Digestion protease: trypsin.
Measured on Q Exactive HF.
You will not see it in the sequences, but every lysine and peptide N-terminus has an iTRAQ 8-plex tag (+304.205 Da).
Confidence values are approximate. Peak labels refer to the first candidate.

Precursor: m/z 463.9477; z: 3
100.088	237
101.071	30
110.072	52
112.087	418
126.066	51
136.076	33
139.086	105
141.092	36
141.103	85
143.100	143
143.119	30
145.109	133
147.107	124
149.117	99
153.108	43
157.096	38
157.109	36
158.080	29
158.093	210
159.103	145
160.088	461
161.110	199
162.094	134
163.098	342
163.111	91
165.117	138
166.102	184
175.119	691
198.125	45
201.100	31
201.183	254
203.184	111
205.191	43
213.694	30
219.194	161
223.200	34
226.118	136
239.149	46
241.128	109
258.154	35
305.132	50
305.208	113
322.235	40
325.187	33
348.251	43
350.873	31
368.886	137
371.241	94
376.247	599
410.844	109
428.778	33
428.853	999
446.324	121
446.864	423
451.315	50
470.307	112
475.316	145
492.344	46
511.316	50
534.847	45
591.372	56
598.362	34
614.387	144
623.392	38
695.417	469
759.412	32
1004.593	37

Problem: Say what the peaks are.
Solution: 175.119 is y(1); 759.412 is y(6); 376.247 is b(1); 475.316 is b(2); 534.847 is b(7) 2+; 157.109 is y(1)-H2O; 158.093 is y(1)-NH3; 258.154 is y(2)-CH4SO; 371.241 is y(3)-CH4SO; 470.307 is y(4)-CH4SO; 598.362 is y(5)-CH4SO; 614.387 is b(3)-NH3; 348.251 is a(1); 695.417 is precursor 2+; 325.187 is PQV internal; 101.071 is immonium Q; 112.087 is immonium R-NH3

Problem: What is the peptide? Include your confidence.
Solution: AVRPQVLM[Oxidation]R [confident, 98%]

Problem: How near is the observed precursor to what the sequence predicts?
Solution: With a calculated m/z of 463.9482, the error comes to -1.2 ppm.

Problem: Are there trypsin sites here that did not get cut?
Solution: No site was missed.

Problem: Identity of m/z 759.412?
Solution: Ion y(6) is the peak at m/z 759.412: the last 6 residues (PQVLMR), charge 1+.